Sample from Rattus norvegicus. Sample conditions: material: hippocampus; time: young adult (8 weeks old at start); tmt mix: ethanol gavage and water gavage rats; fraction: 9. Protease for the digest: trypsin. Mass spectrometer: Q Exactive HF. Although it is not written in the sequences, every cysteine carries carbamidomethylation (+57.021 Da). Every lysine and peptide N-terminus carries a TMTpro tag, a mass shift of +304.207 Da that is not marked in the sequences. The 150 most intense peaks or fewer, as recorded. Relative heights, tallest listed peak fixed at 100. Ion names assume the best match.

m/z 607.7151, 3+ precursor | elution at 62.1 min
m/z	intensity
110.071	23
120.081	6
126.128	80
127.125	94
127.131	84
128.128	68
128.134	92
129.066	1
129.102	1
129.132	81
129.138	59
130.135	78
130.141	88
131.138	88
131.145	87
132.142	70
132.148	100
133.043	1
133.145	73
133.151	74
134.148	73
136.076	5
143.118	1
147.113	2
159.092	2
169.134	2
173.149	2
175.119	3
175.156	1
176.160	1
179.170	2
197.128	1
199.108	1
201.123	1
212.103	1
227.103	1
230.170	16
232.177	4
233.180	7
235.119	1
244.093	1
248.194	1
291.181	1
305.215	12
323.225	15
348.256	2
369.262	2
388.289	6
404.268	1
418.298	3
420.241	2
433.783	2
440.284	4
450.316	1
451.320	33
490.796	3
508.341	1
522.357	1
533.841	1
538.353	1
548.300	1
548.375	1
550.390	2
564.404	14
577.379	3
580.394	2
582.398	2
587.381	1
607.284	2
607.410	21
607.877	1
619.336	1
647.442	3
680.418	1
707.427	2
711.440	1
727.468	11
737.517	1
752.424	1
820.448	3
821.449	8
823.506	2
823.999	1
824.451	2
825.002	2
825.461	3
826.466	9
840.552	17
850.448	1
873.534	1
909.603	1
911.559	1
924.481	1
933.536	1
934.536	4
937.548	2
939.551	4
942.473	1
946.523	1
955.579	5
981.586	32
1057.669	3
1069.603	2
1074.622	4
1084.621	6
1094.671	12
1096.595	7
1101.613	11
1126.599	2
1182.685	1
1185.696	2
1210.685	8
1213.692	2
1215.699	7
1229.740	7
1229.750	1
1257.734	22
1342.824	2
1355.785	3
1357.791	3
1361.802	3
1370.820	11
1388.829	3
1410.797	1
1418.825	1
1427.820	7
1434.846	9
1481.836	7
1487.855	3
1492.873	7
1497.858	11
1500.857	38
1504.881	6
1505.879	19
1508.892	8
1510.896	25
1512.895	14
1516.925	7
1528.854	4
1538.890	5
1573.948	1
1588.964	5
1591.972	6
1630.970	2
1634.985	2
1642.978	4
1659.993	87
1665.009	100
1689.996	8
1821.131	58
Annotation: 451.32 -> y1, 564.40 -> y2, 727.47 -> y3, 840.55 -> y4, 955.58 -> y5, 1084.62 -> y6, 737.52 -> b1, 369.26 -> b1²⁺, 433.78 -> b2²⁺, 981.59 -> b3, 1094.67 -> b4, 1257.73 -> b5, 1370.82 -> b6, 1229.74 -> a5, 1342.82 -> a6, 1821.13 -> prec, 136.08 -> Y immonium, 305.22 -> whole tag, 126.13 -> reporter, 127.13 -> reporter, 127.13 -> reporter, 128.13 -> reporter, 128.13 -> reporter, 129.13 -> reporter, 129.14 -> reporter, 130.14 -> reporter, 130.14 -> reporter, 131.14 -> reporter, 131.15 -> reporter, 132.14 -> reporter, 132.15 -> reporter, 133.15 -> reporter, 133.15 -> reporter, 134.15 -> reporter
Call: KEDLYLK
Probability correct: 99%
Precursor error: +0.3 ppm | Bond coverage: 6 of 6 | Observed mass: 1820.123 Da | Residues whose order the peaks leave open: none